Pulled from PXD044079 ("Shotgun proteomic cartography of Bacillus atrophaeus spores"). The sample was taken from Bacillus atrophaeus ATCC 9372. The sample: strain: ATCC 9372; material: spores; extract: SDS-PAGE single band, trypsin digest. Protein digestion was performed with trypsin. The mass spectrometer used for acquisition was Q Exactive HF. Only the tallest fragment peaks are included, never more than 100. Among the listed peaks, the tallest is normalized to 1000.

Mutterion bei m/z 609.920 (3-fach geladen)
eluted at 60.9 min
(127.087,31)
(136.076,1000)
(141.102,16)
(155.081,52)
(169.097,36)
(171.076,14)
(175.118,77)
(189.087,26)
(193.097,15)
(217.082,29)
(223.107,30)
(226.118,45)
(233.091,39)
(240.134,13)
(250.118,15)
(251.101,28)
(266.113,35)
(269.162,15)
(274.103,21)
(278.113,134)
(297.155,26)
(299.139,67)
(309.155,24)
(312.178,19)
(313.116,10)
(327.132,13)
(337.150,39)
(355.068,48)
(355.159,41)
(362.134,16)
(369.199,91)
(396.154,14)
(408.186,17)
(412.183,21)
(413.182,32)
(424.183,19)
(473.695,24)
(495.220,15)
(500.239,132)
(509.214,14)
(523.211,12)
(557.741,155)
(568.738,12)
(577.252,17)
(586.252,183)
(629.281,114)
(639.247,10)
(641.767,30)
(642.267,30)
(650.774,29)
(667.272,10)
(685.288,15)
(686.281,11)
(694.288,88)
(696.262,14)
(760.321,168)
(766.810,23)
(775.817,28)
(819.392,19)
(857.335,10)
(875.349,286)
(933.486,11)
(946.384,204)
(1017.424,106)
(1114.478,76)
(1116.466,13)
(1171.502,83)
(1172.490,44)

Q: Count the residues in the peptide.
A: 17 residues long.

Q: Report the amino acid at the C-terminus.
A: Arginine, written R.

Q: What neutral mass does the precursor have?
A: In daltons, 1826.738, from (m/z − 1.00728) × 3.

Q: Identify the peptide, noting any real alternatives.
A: GGYYSEGPAADMEMGHR
Confidence: confident
Other possibilities: none

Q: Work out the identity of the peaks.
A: 136.08 Y immonium | 875.35 y7 | 946.38 y8 | 586.25 y11^2+ | 760.32 y6 | 557.74 y10^2+ | 278.11 b3 | 500.24 y4 | 629.28 y5 | 1017.42 y9 | 369.20 y3 | 694.29 y13^2+ | 1171.50 y11 | 175.12 y1 | 1114.48 y10 | 299.14 internal-YY-CO | 155.08 internal-GP | 226.12 internal-GPA | 355.16 internal-EGPA | 233.09 internal-YS-H2O | 169.10 internal-PA | 127.09 internal-GP-CO | 642.27 y12-H2O^2+ M+1 | 223.11 internal-YS-CO | 641.77 y12-H2O^2+ | 650.77 y12^2+ | 217.08 internal-SE | 251.10 internal-YS | 775.82 y14^2+ | 297.16 internal-GPAA | 189.09 internal-SE-CO | 473.70 y8^2+ | 766.81 y14-H2O^2+ | 274.10 internal-SEG | 312.18 y2 | 577.25 y11-H2O^2+ | 141.10 internal-PA-CO | 685.29 y13-H2O^2+ | 250.12 a3 | 696.26 b7-H2O | 509.21 y9^2+ | 327.13 internal-YY | 240.13 internal-PAA | 857.34 y7-H2O

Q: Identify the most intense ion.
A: The peak at m/z 136.076 is the ion Y immonium, which here means the immonium ion of tyrosine.